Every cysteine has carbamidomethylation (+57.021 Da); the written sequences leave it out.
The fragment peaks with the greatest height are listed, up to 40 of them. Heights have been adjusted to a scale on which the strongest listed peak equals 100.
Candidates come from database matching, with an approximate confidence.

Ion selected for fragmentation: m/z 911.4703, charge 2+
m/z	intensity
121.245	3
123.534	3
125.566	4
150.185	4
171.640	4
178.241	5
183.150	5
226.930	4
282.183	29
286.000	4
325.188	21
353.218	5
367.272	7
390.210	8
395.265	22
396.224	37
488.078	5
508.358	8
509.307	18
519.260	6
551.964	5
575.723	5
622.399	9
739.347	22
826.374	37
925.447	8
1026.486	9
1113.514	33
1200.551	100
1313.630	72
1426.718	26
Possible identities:
- (+43.01)-APLALLSSTVSGYEGTGR (confidence 0.85)
PTMs: carbamylation on the N-terminus
Formula: C78H128N22O28
Calculated monoisotopic mass: 1820.9268 Da
Bonds covered: 11 of 17
Neutral mass: 1820.926 Da
Order not shown by the fragments: A1-L3, G12-Y13, G15-R18
Matched peaks: internal PLA 282.183; b3 325.188; y4 390.210; internal PLAL 395.265; b4 396.224; b5 509.307; y5 519.260; b6 622.399; y7 739.347; y8 826.374; y9 925.447; y10 1026.486; y11 1113.514; y12 1200.551; y13 1313.630; y14 1426.718

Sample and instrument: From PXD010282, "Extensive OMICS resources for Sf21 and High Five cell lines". The study covers Spodoptera frugiperda and Trichoplusia ni. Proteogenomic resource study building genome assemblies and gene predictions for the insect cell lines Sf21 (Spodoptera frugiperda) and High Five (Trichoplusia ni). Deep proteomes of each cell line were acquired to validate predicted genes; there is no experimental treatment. Conditions of this sample: strain: High Five; material: cells; extract: tryptic peptides, high pH reversed-phase prefractionated; method: MaxQuant Andromeda peak list, HCD FTMS. Protein digestion was performed with trypsin. Fragment peaks have been charge-reduced to 1+ wherever their charge could be determined.